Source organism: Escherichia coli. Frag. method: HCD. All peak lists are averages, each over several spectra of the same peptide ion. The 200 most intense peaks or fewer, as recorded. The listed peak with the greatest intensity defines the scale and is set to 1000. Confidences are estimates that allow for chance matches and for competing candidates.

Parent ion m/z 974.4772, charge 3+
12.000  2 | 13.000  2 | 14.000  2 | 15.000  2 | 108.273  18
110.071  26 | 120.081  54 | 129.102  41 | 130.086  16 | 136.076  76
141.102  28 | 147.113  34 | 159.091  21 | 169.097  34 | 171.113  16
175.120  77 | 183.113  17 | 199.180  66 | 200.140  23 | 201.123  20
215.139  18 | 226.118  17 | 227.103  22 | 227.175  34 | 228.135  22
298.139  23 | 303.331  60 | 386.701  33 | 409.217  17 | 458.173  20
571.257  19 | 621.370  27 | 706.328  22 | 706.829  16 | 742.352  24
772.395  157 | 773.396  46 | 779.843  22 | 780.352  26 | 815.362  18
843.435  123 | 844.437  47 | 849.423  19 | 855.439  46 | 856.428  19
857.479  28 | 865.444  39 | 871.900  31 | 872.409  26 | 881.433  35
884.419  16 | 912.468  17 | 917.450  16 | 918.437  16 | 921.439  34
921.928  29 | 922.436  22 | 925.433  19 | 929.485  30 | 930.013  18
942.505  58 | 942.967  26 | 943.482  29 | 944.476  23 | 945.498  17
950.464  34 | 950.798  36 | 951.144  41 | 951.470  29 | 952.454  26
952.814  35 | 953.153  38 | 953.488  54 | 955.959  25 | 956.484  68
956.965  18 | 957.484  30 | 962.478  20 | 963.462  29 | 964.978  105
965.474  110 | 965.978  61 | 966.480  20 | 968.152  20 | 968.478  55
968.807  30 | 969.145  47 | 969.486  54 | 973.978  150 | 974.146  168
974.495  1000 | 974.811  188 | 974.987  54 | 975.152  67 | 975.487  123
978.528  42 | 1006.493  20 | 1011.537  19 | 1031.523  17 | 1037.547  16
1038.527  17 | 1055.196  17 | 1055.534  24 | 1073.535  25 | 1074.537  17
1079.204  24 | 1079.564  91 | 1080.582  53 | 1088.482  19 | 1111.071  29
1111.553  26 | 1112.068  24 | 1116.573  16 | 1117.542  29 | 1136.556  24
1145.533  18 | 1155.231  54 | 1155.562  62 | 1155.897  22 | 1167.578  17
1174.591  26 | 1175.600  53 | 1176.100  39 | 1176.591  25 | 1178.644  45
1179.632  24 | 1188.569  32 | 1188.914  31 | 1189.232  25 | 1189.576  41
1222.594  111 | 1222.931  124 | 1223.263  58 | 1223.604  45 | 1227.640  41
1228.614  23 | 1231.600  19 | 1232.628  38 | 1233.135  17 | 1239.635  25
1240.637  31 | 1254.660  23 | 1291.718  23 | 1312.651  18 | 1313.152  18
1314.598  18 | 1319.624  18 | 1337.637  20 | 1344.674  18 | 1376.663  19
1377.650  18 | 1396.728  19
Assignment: APEC(+57.02)IEFANKHN(+0.98)M(+15.99)ALVTIEDLVAYR, 0.80; alternatively APEC(+57.02)IEFAN(+0.98)KHNM(+15.99)ALVTIEDLVAYR, 0.20
Species: Escherichia coli
Peak identities (best match):
110.071	immonium H
120.081	immonium F
136.076	immonium Y
141.102	a2
169.097	b2
175.120	y1
298.139	b3
409.217	y3
458.173	b4
571.257	b5
621.370	y5
780.352	b13²⁺
865.444	y7
881.433	y15²⁺
918.437	y23³⁺
921.928	b16²⁺
922.436	b16²⁺ isotope
945.498	y16²⁺
950.798	y24³⁺
951.144	y24³⁺ isotope
951.470	y24³⁺ 2nd isotope
953.153	p-CH4SO³⁺
953.488	p-CH4SO³⁺ isotope
963.462	b17-H2O²⁺
968.478	p-H2O³⁺
968.807	p-H2O³⁺ isotope
969.145	p-H2O³⁺ 2nd isotope
969.486	p-H2O³⁺ 3rd isotope
978.528	y8
1079.564	y9
1080.582	y9 isotope
1111.553	y19²⁺
1112.068	y19²⁺ isotope
1167.578	y20-NH3²⁺
1178.644	y10
1179.632	y10 isotope
1232.628	y21²⁺
1233.135	y21²⁺ isotope
1291.718	y11
1312.651	y22²⁺
1313.152	y22²⁺ isotope